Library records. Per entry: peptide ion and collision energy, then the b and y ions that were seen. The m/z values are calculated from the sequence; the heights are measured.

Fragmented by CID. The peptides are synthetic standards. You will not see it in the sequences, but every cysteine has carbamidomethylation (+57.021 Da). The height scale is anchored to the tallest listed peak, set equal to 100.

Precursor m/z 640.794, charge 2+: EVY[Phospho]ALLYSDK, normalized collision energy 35
262.140,"4.0" <y2>
349.172,"58.0" <y3>
472.148,"1.0" <b3>
512.235,"100.0" <y4>
526.739,"10.0" <y8^2>
543.185,"2.0" <b4>
576.273,"1.0" <y9^2>
625.319,"52.0" <y5>
656.269,"2.0" <b5>
738.403,"12.0" <y6>
769.353,"4.0" <b6>
809.440,"7.0" <y7>
932.417,"2.0" <b7>
1052.470,"9.0" <y8>

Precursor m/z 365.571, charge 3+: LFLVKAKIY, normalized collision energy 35
182.081,"4.0" <y1>
247.652,"2.0" <y4^2>
261.160,"15.0" <b2>
295.165,"2.0" <y2>
311.700,"4.0" <y5^2>
374.244,"2.0" <b3>
400.773,"2.0" <b7^2>
417.776,"86.0" <y7^2>
457.315,"2.0" <b8^2>
473.312,"1.0" <b4>
491.310,"100.0" <y8^2>
494.297,"5.0" <y4>
622.392,"3.0" <y5>
721.461,"2.0" <y6>
800.539,"2.0" <b7>

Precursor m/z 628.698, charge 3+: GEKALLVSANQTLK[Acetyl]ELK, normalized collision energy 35
260.197,"11.0" <y2>
315.166,"2.0" <b3>
336.718,"3.0" <y5^2>
356.224,"5.0" <b7^2>
386.203,"3.0" <b4>
387.242,"6.0" <y6^2>
389.239,"28.0" <y3>
399.740,"3.0" <b8^2>
435.258,"6.0" <b9^2>
451.271,"5.0" <y7^2>
492.280,"8.0" <b10^2>
499.287,"28.0" <b5>
508.293,"24.0" <y8^2>
543.811,"14.0" <y9^2>
556.309,"38.0" <b11^2>
559.345,"43.0" <y4>
587.327,"84.0" <y10^2>
606.833,"19.0" <b12^2>
612.372,"29.0" <b6>
636.862,"3.0" <y11^2>
663.375,"14.0" <b13^2>
672.429,"38.0" <y5>
693.404,"12.0" <y12^2>
711.440,"85.0" <b7>
748.428,"26.0" <b14^2>
749.946,"4.0" <y13^2>
773.477,"64.0" <y6>
785.464,"6.0" <y14^2>
798.472,"17.0" <b8>
812.949,"29.0" <b15^2>
849.512,"3.0" <y15^2>
869.509,"100.0" <b9>
901.535,"20.0" <y7>
914.033,"3.0" <y16^2>
983.552,"6.0" <b10>
1015.578,"23.0" <y8>
1086.615,"2.0" <y9>
1111.611,"3.0" <b11>
1173.647,"6.0" <y10>

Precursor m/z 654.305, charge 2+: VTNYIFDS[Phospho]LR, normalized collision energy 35
201.123,"3.0" <b2>
288.203,"6.0" <y2>
315.166,"5.0" <b3>
415.694,"1.0" <y6^2>
455.201,"6.0" <y3>
478.230,"17.0" <b4>
497.226,"4.0" <y7^2>
554.247,"14.0" <y8^2>
570.228,"12.0" <y4>
591.314,"27.0" <b5>
604.771,"100.0" <y9^2>
717.297,"52.0" <y5>
738.382,"5.0" <b6>
830.381,"34.0" <y6>
853.409,"6.0" <b7>
993.444,"10.0" <y7>
1020.407,"1.0" <b8>
1107.487,"11.0" <y8>
1133.491,"1.0" <b9>
1208.535,"1.0" <y9>

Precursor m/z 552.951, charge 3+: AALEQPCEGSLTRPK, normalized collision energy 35
256.166,"4.1" <b3>
385.208,"4.1" <b4>
513.267,"5.1" <b5>
572.793,"18.4" <y10^2>
636.822,"39.8" <y11^2>
701.430,"70.4" <y6>
758.452,"100.0" <y7>
793.404,"5.1" <y14^2>

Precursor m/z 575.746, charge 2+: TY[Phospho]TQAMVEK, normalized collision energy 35
276.155,"10.0" <y2>
345.085,"52.0" <b2>
375.224,"16.0" <y3>
403.707,"2.0" <y7^2>
446.132,"12.0" <b3>
506.264,"20.0" <y4>
525.222,"3.0" <y8^2>
645.228,"8.0" <b5>
705.360,"14.0" <y6>
776.268,"7.0" <b6>
806.408,"100.0" <y7>
875.337,"8.0" <b7>
1004.379,"5.0" <b8>
1049.437,"5.0" <y8>

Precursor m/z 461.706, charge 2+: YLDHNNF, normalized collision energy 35
166.086,"31.0" <y1>
266.119,"1.0" <y4^2>
277.155,"28.0" <b2>
280.129,"5.0" <y2>
322.145,"3.0" <b5^2>
379.167,"38.0" <b6^2>
380.175,"5.0" <y6^2>
392.182,"4.0" <b3>
394.172,"5.0" <y3>
529.241,"6.0" <b4>
531.231,"5.0" <y4>
643.283,"13.0" <b5>
646.258,"100.0" <y5>
757.326,"72.0" <b6>
759.342,"20.0" <y6>